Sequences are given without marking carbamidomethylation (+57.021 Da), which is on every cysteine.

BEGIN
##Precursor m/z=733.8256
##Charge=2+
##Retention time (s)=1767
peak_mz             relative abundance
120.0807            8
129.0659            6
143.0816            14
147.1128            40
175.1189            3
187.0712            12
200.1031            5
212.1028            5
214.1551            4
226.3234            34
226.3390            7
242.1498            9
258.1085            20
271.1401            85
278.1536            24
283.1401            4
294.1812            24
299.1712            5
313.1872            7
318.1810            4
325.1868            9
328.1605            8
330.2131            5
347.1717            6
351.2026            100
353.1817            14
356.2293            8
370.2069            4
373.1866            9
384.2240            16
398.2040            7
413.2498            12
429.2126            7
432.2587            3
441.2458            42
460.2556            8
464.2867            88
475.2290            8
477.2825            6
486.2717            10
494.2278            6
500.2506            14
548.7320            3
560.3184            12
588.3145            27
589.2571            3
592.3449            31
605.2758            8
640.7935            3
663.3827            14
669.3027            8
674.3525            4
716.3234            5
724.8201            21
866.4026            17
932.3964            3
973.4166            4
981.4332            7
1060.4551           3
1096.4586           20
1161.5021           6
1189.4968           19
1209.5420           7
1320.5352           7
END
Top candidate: EGALDDTRDSEMK
Confidence in the match: 99%
PTMs: none | Precursor error: +0.8 ppm | Intensity explained: 28% | Cleavages seen: 10 of 12 | Organism: Rattus norvegicus | Measured neutral mass: 1465.637 Da | Order taken from the database: T7-D9
Annotated peaks:
- y1, 147.1128
- b2, 187.0712
- int GAL, 242.1498
- b3, 258.1085
- y2, 278.1536
- b4-H2O, 353.1817
- y4, 494.2278
- y9(2+), 548.7320
- y10(2+), 605.2758
- y11(2+), 640.7935
- y12(2+), 669.3027
- p-H2O(2+), 724.8201
- y7, 866.4026
- b9, 973.4166
- y8, 981.4332
- b10, 1060.4551
- y9, 1096.4586
- a11, 1161.5021
- b11, 1189.4968
- y10, 1209.5420
- b12, 1320.5352

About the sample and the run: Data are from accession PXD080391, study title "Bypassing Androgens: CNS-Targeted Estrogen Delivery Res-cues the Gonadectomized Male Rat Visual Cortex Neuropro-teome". Material from Rattus norvegicus was analysed. Conditions of this sample: strain: Brown Norway; material: visual cortex; treatment: orchiectomy. The peptides come from proteins digested with trypsin. The mass spectrometer was Orbitrap Exploris 480.